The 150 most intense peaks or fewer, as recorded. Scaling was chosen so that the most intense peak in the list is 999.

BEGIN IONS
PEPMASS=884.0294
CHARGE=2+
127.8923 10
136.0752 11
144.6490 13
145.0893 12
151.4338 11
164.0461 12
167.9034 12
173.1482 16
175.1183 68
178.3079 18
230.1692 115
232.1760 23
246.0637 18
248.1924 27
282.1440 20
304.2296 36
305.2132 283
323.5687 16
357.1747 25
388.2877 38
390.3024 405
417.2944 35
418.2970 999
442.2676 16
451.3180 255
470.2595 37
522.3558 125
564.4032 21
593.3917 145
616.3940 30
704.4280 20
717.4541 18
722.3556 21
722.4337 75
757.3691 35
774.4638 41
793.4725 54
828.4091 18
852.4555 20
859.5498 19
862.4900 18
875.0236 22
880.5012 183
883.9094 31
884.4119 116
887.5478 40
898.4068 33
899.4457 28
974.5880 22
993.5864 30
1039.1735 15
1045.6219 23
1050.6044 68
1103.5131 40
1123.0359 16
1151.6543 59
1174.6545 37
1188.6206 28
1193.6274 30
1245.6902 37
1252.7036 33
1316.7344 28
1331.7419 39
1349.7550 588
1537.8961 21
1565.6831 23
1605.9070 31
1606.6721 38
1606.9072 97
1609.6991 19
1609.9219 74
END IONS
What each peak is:
m/z 305.2132: intact tag
m/z 357.1747: internal-PTTG
m/z 390.3024: a1
m/z 418.2970: b1
m/z 451.3180: y1
m/z 470.2595: internal-PTTGI
m/z 522.3558: y2
m/z 593.3917: y3
m/z 616.3940: b3
m/z 704.4280: y4-18
m/z 722.4337: y4
m/z 774.4638: b5
m/z 793.4725: y5
m/z 859.5498: a6
m/z 862.4900: y6-18
m/z 875.0236: parent-18(2+)
m/z 880.5012: y6
m/z 887.5478: b6
m/z 974.5880: b7
m/z 993.5864: y7
m/z 1045.6219: b8
m/z 1050.6044: y8
m/z 1151.6543: y9
m/z 1174.6545: b9
m/z 1245.6902: b10
m/z 1252.7036: y10
m/z 1316.7344: b11
m/z 1331.7419: y11-18
m/z 1349.7550: y11
Hits:
#1 [TMTpro]-IPTTGISAEAAK[TMTpro] [near certain]
Mods: a TMTpro tag on the N-terminus and a TMTpro tag on K12
Precursor error: +0.4 ppm
Cleavages seen: 11 of 11
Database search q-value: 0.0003
Observed mass: 1766.044 Da

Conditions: Species of origin: Mus musculus. Sample conditions: strain: C57BL/6J; genotype: wild type; mixed in run: ages 6, 15, 24 and 30 months. Proteolysis: trypsin. Spectrometer: Orbitrap Fusion Lumos.